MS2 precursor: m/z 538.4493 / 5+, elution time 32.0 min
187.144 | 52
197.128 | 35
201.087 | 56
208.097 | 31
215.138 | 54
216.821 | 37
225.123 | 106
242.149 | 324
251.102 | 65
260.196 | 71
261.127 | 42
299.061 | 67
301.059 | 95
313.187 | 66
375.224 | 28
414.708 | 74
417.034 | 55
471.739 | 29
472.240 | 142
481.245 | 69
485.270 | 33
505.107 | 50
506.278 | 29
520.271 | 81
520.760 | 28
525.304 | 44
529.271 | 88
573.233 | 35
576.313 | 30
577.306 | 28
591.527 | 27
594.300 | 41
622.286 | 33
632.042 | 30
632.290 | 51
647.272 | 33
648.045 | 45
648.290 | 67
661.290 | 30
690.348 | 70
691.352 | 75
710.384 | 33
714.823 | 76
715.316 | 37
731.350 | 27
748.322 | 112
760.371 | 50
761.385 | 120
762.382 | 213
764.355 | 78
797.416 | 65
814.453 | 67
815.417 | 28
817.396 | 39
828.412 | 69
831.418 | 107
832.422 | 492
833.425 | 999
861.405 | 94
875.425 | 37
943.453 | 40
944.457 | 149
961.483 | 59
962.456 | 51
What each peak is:
  764.36 y13^2
  714.82 y12^2
  414.71 y7^2
  828.41 y7
  594.30 y5
  943.45 b9
  622.29 b11-NH3^2
  731.35 y6
Peptide: VYM(+15.99)GHGGKPW(+31.99)VSDFNHPHYQAGR (very low, 35%)
Measured neutral mass: 2687.210 Da

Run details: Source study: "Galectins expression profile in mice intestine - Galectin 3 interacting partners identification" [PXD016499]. Derived from Mus musculus. Experimental condition: strain: C57BL/6; material: jejunum enterocytes. Cleavage enzyme: trypsin. Fragmented by HCD.